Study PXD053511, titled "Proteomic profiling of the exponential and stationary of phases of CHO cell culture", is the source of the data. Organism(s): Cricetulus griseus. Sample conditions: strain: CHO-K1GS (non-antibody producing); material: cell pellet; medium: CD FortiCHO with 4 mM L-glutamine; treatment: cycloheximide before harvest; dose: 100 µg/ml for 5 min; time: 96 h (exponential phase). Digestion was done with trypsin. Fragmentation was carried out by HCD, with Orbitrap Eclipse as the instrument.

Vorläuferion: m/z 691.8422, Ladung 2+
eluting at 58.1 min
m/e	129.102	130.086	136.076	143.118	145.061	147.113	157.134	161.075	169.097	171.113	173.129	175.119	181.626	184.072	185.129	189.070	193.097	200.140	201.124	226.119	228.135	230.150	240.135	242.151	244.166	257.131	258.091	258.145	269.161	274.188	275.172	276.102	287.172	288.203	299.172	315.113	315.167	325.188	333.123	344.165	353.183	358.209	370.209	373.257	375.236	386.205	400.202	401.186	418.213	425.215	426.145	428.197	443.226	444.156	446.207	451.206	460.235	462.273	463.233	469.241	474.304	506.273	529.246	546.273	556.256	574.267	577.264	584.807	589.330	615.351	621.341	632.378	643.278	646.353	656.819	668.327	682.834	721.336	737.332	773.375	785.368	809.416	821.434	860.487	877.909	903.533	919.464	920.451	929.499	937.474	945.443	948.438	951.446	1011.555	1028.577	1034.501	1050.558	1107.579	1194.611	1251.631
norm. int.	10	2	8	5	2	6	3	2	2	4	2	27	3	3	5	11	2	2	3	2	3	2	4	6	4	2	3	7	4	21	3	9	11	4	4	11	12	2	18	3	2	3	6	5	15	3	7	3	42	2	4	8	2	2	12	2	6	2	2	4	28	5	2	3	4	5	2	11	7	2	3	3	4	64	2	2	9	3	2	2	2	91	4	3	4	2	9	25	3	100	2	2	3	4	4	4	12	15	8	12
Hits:
1) MGSGIQYGDVSLR [0.99]
Mods: none; Monoisotopic mass: 1381.6660 Da; Error: +2.8 ppm; Matched intensity: 74%; Cleavages seen: 12 of 12; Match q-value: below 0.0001
Peaks accounted for:
175.119 y1
288.203 y2
375.236 y3
474.304 y4
589.330 y5
646.353 y6
809.416 y7
937.474 y8
469.241 y8^2
1050.558 y9
1107.579 y10
1194.611 y11
1251.631 y12
189.070 b2
276.102 b3
333.123 b4
446.207 b5
574.267 b6
737.332 b7
358.209 y3-NH3
315.167 y6-NH3^2
919.464 y8-H2O
920.451 y8-NH3
460.235 y8-H2O^2
258.091 b3-H2O
315.113 b4-H2O
428.197 b5-H2O
556.256 b6-H2O
161.075 a2
418.213 a5
546.273 a6
682.834 p-H2O^2
143.118 GI-CO internal
145.061 GS internal
171.113 GI internal
173.129 SL-CO internal
201.124 SL internal
240.135 SGI-H2O internal
242.151 IQ internal
258.145 SGI internal
299.172 GIQ internal
386.205 SGIQ internal
136.076 imm. Y